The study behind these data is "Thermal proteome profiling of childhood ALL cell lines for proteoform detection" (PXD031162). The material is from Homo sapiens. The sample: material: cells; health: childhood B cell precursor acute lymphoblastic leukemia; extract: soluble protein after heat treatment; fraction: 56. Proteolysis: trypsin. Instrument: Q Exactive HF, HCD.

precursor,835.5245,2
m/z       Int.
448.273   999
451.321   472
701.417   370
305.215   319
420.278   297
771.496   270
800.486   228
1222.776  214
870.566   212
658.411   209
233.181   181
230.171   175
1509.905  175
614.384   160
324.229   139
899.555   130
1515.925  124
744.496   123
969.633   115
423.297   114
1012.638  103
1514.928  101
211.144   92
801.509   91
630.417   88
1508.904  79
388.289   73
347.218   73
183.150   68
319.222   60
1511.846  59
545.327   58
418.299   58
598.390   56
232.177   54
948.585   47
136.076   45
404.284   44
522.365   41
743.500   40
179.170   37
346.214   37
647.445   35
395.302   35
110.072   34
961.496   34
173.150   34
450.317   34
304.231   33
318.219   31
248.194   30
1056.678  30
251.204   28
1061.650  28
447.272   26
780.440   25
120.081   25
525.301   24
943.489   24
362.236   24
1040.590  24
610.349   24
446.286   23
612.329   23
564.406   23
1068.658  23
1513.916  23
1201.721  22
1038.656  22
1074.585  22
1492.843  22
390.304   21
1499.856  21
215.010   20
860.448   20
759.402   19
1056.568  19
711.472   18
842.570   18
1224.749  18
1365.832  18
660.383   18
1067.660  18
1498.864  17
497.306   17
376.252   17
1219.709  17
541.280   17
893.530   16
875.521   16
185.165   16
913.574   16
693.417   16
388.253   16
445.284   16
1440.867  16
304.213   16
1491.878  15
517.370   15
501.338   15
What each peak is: y1 at 451.321 | y2 at 614.384 | y3 at 701.417 | y4 at 800.486 | y5 at 899.555 | y6 at 1012.638 | y8 at 1222.776 | b1 at 448.273 | b2 at 545.327 | b3 at 658.411 | b4 at 771.496 | b5 at 870.566 | b6 at 969.633 | b7-H2O at 1038.656 | b8-H2O at 1201.721 | a1 at 420.278 | a3 at 630.417 | a4 at 743.500 | a5 at 842.570 | internal-PI-CO at 183.150 | internal-PI at 211.144 | internal-PIL at 324.229 | internal-PILV at 423.297 | internal-PILVV at 522.365 | immonium Y at 136.076 | intact tag at 305.215
Peptide: (tmtpro)-E(me)PILVVSYK(tmtpro)
ID confidence: fairly confident
Intensity explained: 63% | Protein: Pseudouridylate synthase RPUSD2 (RPUSD2, Q8IZ73) | Position in protein: 323-331 | Protein's organism: Homo sapiens | Order not fixed by the main ion series: none